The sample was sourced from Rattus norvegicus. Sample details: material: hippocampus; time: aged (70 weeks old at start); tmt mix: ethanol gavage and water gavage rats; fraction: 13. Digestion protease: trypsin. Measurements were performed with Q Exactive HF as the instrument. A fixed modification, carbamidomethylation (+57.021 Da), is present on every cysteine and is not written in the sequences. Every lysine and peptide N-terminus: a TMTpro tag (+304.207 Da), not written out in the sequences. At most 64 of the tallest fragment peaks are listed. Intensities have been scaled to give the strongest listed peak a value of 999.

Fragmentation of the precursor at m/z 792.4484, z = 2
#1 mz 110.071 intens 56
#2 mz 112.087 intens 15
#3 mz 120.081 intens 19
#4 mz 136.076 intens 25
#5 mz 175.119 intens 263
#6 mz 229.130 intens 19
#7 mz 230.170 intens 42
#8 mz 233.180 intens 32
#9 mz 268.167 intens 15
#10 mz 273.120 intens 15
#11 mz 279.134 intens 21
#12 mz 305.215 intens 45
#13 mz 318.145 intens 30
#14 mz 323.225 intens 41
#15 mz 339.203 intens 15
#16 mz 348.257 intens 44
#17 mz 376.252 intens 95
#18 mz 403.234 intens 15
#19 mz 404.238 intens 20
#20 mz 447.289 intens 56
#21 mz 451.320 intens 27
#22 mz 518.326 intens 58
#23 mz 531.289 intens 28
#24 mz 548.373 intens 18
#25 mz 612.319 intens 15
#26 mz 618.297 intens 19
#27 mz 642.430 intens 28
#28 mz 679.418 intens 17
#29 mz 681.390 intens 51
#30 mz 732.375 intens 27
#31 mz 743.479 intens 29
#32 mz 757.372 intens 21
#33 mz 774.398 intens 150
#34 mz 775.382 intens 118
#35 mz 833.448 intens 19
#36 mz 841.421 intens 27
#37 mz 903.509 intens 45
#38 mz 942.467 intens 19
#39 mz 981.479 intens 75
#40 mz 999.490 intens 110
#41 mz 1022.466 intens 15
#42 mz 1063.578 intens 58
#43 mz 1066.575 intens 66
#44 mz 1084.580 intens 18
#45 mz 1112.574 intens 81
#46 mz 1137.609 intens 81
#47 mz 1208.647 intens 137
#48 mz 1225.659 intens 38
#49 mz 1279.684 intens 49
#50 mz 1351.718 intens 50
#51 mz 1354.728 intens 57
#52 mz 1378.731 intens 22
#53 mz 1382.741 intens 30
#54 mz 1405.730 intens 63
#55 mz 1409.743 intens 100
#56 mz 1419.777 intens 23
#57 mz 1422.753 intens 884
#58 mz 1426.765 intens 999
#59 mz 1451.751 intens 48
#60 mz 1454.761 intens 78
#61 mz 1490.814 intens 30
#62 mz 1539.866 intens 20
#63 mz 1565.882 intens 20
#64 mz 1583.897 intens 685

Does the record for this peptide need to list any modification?
The answer is no.

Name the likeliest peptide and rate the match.
AAAYCTGLLLAR (prob. 99%)

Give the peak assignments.
175.12 y1, 642.43 y6, 743.48 y7, 903.51 y8, 1066.58 y9, 1137.61 y10, 1208.65 y11, 376.25 b1, 447.29 b2, 518.33 b3, 681.39 b4, 841.42 b5, 942.47 b6, 999.49 b7, 1112.57 b8, 1225.66 b9, 229.13 y2-NH3, 981.48 b7-H2O, 348.26 a1, 1084.58 a8, 1583.90 precursor, 112.09 imm. R-NH3, 136.08 imm. Y, 305.22 intact tag

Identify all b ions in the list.
b1, b2, b3, b4, b5, b6, b7, b8 and b9.

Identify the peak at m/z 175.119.
m/z 175.119 is labelled y1, which refers to the last residue (R), charge 1+.

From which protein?
Large ribosomal subunit protein uL18 (Rpl5, P09895), residues 96 to 107; it is shared, with other genes numbering 1.

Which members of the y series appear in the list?
y1, y6, y7, y8, y9, y10 and y11.